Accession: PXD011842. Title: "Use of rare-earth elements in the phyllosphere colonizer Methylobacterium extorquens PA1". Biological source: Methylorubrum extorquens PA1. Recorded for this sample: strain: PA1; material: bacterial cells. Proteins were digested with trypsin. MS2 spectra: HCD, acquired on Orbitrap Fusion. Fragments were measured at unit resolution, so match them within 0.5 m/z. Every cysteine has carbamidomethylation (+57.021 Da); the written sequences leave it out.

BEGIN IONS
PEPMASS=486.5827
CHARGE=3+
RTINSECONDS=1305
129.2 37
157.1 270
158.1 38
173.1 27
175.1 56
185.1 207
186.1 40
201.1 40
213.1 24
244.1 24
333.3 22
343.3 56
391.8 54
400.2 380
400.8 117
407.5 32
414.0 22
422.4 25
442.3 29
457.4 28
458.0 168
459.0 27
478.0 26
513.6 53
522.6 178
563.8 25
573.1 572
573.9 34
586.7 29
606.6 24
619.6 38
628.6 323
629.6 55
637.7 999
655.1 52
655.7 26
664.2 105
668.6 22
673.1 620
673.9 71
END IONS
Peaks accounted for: y1 175.1, y3 333.3, y6²⁺ 343.3, y7²⁺ 400.2, y8²⁺ 458.0, y9²⁺ 522.6, y10²⁺ 573.1, y11²⁺ 637.7, y12²⁺ 673.1, b2 185.1, a2 or y1-H2O 157.1, y12-H2O²⁺ or y12-NH3²⁺ 664.2
Likeliest peptide: LAETEDNPVRGTR
P(correct): 0.99
Runners-up: none in contention
PTMs: none; Calculated monoisotopic mass: 1456.7270 Da; Matched intensity: 73%; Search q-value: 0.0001